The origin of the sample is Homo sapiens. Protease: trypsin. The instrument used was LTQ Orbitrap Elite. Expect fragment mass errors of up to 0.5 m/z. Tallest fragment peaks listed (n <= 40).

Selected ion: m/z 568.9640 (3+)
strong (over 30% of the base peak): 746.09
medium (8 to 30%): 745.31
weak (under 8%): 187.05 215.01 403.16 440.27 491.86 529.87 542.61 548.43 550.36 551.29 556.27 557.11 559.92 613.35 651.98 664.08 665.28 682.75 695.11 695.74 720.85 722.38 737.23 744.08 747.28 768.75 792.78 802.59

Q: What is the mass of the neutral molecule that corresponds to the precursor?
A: 1703.870 Da, found by subtracting 1.00728 from the m/z and multiplying the difference by 3.

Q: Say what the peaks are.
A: y9^2 (529.87); b2 (215.01); a2 (187.05); y13^2 or b7 (746.09)

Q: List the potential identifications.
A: TITSEDVAEMHNILK[+4.0251]
ID confidence: almost certain, 99%
Lower-ranked matches: -

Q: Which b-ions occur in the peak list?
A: b2.

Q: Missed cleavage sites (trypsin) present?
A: Missed sites: 0.

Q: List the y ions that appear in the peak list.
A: y9.

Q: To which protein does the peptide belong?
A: Phosphatidylinositol 5-phosphate 4-kinase type-2 alpha (PIP4K2A, P48426), residues 146 to 160.